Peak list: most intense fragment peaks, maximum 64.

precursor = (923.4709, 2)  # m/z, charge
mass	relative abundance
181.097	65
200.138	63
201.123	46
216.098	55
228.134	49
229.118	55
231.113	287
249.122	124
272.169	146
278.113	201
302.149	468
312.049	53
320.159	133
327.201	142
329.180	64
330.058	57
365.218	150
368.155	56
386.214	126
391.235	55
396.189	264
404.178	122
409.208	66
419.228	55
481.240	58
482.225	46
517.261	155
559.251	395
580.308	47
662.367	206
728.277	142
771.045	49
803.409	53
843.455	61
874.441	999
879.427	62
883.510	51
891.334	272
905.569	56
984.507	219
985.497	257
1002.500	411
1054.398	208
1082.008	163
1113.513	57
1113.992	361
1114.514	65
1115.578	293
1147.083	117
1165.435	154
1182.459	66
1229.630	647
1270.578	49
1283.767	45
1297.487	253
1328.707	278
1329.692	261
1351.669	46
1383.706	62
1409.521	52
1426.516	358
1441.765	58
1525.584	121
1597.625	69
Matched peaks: 272.169 [y2], 386.214 [y3], 662.367 [y5], 874.441 [y7], 1002.500 [y8], 1115.578 [y9], 1229.630 [y10], 1328.707 [y11], 1441.765 [y12], 404.178 [b4], 517.261 [b5], 843.455 [b8], 327.201 [internal-LVN], 329.180 [internal-SQL]
Ranking:
1) STSQLVNLQPDYINPR with an M+1 precursor (0.90)
Molecular formula: C80H129N23O27; Calculated monoisotopic mass: 1843.9428 Da; Matched intensity: 36%; Backbone bonds with an ion: 9 of 15; Protein match: Constitutive coactivator of peroxisome proliferator-activated receptor gamma (FAM120B, Q96EK7); Location: 753-768; Taxon: Homo sapiens

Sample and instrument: The sample was obtained from Homo sapiens. Sample conditions: material: cell lysate tryptic digest; method: 1D RP UHPLC-MS/MS, 360 min gradient. Digestion was done with trypsin. Peptide fragmentation: HCD.